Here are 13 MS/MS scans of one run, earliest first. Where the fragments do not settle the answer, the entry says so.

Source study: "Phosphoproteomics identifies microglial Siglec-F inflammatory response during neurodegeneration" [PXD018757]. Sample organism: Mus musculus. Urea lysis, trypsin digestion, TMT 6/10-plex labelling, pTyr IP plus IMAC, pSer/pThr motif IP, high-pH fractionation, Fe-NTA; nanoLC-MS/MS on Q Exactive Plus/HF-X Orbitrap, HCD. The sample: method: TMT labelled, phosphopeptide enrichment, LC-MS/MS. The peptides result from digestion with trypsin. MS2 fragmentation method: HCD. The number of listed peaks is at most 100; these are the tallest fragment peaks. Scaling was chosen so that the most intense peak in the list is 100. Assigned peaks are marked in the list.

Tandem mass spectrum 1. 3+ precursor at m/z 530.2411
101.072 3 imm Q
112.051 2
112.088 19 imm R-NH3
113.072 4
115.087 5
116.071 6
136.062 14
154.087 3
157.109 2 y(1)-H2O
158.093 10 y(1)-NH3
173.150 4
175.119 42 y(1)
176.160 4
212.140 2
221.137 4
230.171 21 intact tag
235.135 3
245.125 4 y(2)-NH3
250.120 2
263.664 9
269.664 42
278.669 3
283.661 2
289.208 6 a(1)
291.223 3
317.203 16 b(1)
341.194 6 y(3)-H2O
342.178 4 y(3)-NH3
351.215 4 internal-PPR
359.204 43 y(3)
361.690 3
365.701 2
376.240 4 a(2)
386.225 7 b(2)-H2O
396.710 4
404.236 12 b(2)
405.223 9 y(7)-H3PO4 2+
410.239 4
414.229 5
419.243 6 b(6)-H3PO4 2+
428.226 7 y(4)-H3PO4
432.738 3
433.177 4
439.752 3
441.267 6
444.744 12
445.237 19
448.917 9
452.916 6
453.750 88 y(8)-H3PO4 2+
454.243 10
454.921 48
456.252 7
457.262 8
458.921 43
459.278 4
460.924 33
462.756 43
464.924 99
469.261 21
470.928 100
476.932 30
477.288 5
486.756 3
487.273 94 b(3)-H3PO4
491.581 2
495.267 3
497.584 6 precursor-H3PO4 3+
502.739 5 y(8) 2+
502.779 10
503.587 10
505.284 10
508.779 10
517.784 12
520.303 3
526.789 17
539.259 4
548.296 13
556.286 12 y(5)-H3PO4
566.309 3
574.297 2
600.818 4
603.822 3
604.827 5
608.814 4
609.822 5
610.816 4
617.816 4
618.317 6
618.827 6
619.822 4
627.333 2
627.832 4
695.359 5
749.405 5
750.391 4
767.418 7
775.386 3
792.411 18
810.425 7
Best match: [TMT6plex]-SST[Phospho]PPRQS[Phospho]PSR 98%

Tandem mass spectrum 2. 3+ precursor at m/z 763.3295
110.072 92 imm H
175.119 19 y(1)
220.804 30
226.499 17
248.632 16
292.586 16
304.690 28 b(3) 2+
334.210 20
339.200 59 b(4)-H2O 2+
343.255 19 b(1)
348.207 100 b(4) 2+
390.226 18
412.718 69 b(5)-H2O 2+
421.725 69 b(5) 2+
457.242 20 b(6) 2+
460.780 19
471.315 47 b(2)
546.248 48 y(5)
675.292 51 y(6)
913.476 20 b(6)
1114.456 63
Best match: [TMT6plex]-LQHSM[Oxidation]AVS[Phospho]ASM[Oxidation]EEGGC[Carbamidomethyl]PR 50%; [TMT6plex]-LQHSM[Oxidation]AVSAS[Phospho]M[Oxidation]EEGGC[Carbamidomethyl]PR 50%
Too few site-determining ions to place the modification firmly.

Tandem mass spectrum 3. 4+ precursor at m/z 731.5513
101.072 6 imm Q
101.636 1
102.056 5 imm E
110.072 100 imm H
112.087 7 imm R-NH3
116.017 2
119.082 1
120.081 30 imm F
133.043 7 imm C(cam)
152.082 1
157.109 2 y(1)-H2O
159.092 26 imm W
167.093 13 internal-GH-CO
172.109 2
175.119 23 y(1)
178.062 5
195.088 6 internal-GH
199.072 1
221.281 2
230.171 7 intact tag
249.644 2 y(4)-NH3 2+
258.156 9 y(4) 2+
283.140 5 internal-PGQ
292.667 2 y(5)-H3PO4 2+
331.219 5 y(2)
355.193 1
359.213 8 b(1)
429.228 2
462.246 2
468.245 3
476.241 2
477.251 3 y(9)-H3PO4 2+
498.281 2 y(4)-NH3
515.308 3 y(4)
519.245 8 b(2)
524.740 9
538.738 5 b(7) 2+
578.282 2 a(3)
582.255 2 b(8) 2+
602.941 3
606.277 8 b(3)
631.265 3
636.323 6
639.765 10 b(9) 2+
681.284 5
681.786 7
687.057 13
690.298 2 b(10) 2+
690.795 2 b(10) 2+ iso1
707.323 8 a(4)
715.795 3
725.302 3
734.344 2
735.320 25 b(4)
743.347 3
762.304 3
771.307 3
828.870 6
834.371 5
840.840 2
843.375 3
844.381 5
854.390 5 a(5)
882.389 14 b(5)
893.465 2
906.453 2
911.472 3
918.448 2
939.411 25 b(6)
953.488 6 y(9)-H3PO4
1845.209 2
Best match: [TMT6plex]-EC[Carbamidomethyl]SEFGHSDTC[Carbamidomethyl]WM[Oxidation]PGQSS[Phospho]PSRR 95%

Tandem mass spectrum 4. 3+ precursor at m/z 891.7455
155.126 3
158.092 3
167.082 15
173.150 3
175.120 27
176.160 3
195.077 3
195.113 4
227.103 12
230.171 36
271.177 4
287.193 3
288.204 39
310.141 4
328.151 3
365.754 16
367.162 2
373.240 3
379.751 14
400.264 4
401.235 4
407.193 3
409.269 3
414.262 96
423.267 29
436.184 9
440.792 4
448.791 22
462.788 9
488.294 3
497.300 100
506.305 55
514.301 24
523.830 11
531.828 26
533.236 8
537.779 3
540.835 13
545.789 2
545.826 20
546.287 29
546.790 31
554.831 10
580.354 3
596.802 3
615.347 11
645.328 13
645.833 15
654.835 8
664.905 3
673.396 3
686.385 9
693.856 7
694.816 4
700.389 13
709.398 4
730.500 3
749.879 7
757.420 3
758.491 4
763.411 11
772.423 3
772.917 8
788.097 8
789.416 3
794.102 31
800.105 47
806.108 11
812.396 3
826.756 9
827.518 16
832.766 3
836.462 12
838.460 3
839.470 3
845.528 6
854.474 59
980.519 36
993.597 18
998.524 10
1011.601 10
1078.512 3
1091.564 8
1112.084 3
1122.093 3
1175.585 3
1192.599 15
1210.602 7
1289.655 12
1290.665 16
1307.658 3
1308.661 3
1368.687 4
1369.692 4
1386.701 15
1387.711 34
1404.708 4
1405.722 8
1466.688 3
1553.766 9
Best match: no reliable match

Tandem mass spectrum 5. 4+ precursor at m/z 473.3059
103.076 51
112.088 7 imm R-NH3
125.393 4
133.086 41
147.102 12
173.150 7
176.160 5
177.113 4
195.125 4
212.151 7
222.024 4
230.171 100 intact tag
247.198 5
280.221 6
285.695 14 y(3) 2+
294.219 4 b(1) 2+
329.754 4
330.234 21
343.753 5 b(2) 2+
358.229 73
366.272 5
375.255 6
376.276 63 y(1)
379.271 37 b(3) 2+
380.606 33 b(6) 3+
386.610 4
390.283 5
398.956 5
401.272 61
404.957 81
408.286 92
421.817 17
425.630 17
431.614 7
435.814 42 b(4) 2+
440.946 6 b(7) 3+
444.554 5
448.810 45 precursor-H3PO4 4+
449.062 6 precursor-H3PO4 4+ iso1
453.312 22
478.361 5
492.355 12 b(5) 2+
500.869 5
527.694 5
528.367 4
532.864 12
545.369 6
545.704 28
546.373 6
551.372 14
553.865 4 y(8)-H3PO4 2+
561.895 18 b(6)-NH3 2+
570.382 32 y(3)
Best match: [TMT6plex]-K[TMT6plex]VAIIRT[Phospho]PPK[TMT6plex] 99%

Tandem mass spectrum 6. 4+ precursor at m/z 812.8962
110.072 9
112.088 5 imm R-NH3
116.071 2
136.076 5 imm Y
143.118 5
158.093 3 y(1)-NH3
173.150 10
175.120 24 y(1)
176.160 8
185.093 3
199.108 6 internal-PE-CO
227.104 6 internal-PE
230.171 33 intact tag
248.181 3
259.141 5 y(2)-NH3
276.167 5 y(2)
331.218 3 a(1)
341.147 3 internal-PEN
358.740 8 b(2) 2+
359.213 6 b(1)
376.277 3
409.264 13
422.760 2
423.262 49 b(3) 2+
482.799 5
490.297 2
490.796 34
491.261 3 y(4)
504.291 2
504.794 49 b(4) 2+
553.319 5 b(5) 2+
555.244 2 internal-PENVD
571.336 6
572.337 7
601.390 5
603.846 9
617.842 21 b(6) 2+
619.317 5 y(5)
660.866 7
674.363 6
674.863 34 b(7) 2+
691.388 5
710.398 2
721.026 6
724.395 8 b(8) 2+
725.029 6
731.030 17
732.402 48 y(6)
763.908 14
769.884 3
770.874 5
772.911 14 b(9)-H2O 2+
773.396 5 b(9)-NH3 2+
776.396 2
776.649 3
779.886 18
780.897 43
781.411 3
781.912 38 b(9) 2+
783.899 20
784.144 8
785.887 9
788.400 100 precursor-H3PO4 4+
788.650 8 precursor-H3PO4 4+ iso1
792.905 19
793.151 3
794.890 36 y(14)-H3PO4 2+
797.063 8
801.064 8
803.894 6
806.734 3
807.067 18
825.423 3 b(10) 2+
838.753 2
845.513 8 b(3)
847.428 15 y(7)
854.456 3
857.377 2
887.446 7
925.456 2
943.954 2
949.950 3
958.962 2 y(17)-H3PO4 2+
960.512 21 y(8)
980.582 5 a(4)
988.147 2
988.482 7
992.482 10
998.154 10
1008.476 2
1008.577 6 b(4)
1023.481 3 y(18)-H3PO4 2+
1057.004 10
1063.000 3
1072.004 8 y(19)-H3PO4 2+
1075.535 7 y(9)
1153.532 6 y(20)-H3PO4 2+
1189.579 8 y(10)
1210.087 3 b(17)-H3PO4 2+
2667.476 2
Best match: [TMT6plex]-EK[TMT6plex]EYPENVDSS[Phospho]SRNDIDLQNTTR 50%; [TMT6plex]-EK[TMT6plex]EYPENVDSSS[Phospho]RNDIDLQNTTR 40%; [TMT6plex]-EK[TMT6plex]EYPENVDS[Phospho]SSRNDIDLQNTTR 5%
Too few site-determining ions to place the modification firmly.

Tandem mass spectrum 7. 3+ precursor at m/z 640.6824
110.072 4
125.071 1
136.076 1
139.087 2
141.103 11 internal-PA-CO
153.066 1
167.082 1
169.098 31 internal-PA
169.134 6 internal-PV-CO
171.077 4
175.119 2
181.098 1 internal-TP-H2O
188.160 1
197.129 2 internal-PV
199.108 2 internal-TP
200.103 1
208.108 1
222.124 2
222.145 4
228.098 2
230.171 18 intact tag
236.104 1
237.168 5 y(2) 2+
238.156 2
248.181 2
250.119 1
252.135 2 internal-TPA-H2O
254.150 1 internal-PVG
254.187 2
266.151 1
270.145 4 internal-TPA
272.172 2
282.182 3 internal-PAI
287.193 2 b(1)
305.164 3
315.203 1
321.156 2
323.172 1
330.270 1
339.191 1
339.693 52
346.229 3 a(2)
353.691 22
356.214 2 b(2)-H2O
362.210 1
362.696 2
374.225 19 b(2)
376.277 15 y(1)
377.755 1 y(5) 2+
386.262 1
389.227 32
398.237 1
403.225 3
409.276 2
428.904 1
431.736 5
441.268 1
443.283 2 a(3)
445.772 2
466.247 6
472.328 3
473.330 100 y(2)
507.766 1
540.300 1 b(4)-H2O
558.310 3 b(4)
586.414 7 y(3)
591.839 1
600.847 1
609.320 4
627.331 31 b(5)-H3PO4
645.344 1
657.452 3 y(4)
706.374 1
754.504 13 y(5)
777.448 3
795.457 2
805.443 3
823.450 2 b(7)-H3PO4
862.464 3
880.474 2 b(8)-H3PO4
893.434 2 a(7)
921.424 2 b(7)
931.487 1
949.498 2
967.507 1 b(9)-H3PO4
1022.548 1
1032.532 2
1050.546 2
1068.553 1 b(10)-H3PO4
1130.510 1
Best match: [TMT6plex]-GSPSS[Phospho]PVGSTPAIPK[TMT6plex] 95%

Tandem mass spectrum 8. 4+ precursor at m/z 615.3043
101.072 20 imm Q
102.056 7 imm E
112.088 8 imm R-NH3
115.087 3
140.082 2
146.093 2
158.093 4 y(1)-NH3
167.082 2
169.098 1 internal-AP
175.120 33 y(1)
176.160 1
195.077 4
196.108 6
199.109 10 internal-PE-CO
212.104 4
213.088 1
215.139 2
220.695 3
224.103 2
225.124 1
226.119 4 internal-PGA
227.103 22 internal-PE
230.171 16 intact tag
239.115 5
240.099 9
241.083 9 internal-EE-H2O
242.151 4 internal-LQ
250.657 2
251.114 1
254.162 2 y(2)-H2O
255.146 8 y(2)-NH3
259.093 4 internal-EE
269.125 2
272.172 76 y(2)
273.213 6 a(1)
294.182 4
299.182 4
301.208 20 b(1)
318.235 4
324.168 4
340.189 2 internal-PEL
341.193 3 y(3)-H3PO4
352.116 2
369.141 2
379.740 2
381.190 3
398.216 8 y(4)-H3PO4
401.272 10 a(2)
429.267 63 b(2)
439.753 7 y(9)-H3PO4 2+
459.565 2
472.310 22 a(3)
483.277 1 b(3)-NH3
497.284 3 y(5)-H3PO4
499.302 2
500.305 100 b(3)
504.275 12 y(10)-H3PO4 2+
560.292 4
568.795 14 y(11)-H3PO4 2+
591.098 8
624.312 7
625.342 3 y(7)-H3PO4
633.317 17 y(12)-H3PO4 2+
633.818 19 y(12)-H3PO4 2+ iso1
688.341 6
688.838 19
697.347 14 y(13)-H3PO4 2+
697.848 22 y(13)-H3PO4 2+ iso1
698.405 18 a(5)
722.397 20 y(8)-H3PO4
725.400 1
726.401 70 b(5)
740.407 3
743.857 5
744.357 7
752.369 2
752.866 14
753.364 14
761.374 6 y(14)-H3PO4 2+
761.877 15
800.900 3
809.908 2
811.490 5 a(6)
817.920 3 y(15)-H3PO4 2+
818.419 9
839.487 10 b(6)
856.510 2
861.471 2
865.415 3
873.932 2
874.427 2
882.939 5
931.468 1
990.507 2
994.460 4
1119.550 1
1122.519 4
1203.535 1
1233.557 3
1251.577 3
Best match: [TMT6plex]-AQAPELQQEEERPGAVGS[Phospho]PR 99%

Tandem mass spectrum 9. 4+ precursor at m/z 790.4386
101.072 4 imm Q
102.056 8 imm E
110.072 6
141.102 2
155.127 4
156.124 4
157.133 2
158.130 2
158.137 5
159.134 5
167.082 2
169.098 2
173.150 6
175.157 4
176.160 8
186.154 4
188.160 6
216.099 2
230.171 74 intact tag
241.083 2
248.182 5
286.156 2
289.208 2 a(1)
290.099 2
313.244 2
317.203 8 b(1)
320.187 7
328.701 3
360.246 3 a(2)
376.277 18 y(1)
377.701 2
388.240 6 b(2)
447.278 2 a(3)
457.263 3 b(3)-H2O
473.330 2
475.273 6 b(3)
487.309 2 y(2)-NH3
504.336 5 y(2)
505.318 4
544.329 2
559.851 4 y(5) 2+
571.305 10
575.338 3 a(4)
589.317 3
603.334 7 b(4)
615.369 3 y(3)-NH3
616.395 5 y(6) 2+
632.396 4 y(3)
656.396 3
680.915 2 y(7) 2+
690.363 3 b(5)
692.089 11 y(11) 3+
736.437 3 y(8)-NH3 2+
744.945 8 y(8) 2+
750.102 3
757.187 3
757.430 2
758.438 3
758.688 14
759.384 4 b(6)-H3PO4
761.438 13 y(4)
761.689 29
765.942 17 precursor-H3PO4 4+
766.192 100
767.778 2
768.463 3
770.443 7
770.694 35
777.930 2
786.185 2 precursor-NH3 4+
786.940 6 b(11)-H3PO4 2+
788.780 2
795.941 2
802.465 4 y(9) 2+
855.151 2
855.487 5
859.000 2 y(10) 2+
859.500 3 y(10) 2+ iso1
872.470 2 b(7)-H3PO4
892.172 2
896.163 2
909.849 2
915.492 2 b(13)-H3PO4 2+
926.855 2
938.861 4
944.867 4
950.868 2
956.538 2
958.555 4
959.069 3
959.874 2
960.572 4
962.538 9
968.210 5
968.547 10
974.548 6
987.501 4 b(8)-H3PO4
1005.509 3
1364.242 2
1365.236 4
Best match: [TMT6plex]-SASQSS[Phospho]LDK[TMT6plex]LDQELK[TMT6plex]EQQK[TMT6plex] 90%; [TMT6plex]-SASQS[Phospho]SLDK[TMT6plex]LDQELK[TMT6plex]EQQK[TMT6plex] 5%
Too few site-determining ions to place the modification firmly.

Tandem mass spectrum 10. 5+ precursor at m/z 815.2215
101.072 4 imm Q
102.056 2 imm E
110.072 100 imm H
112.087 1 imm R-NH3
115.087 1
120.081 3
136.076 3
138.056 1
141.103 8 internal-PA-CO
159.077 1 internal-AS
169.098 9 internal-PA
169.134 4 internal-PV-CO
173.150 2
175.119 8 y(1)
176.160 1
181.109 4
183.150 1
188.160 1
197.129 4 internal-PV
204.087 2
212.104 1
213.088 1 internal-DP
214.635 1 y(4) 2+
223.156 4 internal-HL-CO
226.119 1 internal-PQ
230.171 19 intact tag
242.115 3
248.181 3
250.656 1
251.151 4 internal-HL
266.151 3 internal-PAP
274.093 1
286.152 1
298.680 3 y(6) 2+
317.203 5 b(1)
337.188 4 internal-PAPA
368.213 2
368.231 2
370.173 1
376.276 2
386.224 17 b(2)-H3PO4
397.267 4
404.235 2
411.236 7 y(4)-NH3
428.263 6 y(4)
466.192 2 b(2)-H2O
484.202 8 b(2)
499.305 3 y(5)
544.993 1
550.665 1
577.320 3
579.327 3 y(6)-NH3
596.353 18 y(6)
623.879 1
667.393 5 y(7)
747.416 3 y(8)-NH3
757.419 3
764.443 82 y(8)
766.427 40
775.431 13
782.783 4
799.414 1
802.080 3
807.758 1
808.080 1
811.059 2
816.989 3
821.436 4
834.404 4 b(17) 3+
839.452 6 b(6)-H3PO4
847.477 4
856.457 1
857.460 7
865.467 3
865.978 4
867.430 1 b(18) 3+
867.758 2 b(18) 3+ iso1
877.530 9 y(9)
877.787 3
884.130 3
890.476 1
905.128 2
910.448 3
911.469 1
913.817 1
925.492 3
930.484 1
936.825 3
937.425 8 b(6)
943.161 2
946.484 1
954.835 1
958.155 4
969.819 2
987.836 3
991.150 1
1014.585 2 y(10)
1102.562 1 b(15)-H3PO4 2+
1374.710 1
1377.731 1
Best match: [TMT6plex]-SS[Phospho]PQLDPLRK[TMT6plex]S[Phospho]PTM[Oxidation]EQAVQTASAHLPAPAPVGR 75%; [TMT6plex]-SS[Phospho]PQLDPLRK[TMT6plex]SPT[Phospho]M[Oxidation]EQAVQTASAHLPAPAPVGR 5%
Too few site-determining ions to place the modification firmly.

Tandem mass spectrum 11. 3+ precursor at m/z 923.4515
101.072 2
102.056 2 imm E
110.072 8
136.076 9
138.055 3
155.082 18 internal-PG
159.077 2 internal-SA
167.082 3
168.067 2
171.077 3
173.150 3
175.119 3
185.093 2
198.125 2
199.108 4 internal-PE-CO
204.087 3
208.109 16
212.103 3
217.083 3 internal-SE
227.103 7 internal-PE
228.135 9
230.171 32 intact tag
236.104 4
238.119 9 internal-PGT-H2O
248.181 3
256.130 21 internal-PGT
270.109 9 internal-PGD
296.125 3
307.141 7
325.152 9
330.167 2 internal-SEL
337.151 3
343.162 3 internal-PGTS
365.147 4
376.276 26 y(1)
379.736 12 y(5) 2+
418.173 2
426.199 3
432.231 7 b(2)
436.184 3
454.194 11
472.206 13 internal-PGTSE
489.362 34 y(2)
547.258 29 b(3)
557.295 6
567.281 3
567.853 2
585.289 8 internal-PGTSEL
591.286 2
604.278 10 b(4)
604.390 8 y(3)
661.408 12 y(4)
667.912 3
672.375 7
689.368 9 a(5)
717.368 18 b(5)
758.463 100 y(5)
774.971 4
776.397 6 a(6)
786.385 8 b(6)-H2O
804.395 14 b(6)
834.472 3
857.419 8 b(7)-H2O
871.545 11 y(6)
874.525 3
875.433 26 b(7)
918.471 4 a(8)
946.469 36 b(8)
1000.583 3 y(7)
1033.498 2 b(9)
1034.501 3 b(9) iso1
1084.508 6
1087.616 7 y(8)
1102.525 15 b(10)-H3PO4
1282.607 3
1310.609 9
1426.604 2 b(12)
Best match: [TMT6plex]-SDDGLSAASS[Phospho]PEPGTSELPGDLK[TMT6plex] 95%

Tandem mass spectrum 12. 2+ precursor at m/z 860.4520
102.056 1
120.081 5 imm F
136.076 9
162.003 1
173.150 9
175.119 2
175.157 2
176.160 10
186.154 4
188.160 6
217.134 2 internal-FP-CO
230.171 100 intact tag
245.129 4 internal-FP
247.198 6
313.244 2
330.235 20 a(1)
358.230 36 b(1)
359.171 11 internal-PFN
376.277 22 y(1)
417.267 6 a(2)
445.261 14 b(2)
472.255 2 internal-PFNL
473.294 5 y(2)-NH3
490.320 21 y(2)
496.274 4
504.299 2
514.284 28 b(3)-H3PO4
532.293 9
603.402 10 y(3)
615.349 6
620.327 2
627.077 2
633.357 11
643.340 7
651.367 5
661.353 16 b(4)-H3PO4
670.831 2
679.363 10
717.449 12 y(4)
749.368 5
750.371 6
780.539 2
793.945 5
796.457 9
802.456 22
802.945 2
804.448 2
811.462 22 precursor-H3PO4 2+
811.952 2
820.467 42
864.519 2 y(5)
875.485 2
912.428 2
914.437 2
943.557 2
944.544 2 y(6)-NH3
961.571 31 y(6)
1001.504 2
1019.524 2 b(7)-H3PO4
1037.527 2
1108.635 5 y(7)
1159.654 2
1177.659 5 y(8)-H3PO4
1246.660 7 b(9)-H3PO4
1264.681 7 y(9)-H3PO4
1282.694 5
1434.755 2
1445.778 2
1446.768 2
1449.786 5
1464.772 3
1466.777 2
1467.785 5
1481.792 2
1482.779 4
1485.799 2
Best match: [TMT6plex]-QSS[Phospho]FPFNLNK[TMT6plex] 99%

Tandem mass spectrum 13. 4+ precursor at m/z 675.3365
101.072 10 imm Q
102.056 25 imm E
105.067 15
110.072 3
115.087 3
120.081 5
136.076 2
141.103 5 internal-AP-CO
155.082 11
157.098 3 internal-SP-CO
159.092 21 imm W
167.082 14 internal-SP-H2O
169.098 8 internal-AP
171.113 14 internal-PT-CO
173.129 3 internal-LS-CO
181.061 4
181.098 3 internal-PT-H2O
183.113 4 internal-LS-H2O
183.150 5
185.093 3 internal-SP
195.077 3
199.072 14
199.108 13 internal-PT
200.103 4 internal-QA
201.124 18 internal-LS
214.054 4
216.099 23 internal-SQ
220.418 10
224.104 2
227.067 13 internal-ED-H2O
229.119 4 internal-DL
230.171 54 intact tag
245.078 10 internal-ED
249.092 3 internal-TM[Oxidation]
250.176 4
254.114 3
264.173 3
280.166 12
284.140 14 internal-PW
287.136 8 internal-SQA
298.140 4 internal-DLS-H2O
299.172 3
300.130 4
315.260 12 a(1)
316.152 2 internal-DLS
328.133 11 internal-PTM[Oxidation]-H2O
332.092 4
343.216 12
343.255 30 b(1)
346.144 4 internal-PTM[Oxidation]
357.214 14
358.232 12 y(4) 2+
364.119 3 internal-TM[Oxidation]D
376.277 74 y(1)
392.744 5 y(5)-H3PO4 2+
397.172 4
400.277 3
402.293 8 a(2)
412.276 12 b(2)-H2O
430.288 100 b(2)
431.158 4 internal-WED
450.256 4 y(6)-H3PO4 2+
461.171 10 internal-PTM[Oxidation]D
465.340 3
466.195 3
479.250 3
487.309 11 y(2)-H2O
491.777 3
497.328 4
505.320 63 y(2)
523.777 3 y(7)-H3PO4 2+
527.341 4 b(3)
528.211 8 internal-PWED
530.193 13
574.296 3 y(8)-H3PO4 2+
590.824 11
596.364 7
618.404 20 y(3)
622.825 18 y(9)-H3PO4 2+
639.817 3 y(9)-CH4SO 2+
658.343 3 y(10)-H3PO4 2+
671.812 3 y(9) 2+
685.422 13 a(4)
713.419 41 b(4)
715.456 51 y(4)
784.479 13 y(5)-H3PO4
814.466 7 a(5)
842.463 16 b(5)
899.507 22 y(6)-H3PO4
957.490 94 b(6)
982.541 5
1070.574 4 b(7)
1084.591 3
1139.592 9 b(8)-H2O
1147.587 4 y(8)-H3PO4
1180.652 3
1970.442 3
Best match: [TMT6plex]-LSPWEDLSQAPTM[Oxidation]DS[Phospho]PLEK[TMT6plex] 99%